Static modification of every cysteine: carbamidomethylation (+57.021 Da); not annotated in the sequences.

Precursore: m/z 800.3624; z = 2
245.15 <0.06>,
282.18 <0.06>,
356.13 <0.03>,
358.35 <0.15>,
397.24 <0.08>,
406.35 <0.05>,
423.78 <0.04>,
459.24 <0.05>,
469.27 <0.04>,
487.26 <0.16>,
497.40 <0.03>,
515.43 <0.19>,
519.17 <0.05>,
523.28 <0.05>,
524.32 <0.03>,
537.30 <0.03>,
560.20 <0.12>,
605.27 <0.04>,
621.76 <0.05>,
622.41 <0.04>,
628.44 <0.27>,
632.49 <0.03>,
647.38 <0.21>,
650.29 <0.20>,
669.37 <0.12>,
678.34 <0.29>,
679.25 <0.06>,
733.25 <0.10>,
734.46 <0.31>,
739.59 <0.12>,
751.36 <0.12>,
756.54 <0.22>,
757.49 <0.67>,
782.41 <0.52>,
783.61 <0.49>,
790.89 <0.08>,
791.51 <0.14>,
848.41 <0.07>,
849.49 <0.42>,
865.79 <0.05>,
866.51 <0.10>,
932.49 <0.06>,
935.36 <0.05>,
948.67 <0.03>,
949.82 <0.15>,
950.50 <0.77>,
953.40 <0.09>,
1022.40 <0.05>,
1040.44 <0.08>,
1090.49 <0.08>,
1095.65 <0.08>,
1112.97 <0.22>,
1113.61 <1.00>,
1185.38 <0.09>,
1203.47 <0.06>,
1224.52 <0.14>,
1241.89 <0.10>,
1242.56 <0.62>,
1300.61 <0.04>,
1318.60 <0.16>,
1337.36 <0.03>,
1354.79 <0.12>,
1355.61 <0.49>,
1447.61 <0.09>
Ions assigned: 245.15 [b2], 282.18 [y2], 358.35 [b3], 397.24 [y3], 459.24 [a4], 469.27 [b4-H2O], 487.26 [b4], 560.20 [y4], 621.76 [y10++], 622.41 [a5], 632.49 [b5-H2O], 647.38 [y5], 650.29 [b5], 669.37 [y11-H2O++], 678.34 [y11++], 733.25 [b6-H2O], 734.46 [y6], 751.36 [b6], 791.51 [p-H2O++], 848.41 [b7-H2O], 849.49 [y7], 866.51 [b7], 932.49 [y8-H2O], 935.36 [b8-H2O], 950.50 [y8], 953.40 [b8], 1022.40 [b9-H2O], 1040.44 [b9], 1095.65 [y9-H2O], 1113.61 [y9], 1185.38 [b10-H2O], 1203.47 [b10], 1224.52 [y10-H2O], 1242.56 [y10], 1300.61 [b11-H2O], 1318.60 [b11], 1355.61 [y11], 1447.61 [b12]
Candidate peptides: {"MLLEYTDSSYDEK[Label:13C(6)]": "99%"}
PTMs: a heavy SILAC label on K13
Chemical formula: C63[13C]6H104N14O27S
Calculated monoisotopic mass: 1598.7117 Da

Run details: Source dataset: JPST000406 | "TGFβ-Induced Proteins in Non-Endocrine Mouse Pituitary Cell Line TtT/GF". Organism of origin: Mus musculus. Experimental condition: strain: TtT/GF; material: cultured cells; silac mix: vehicle (light) and SB431542 TGFβ receptor I inhibitor (heavy); fraction: fraction 2. Enzyme used for proteolysis: trypsin. These spectra were measured on LTQ Orbitrap. The fragment scans are low resolution (about ±0.5 m/z).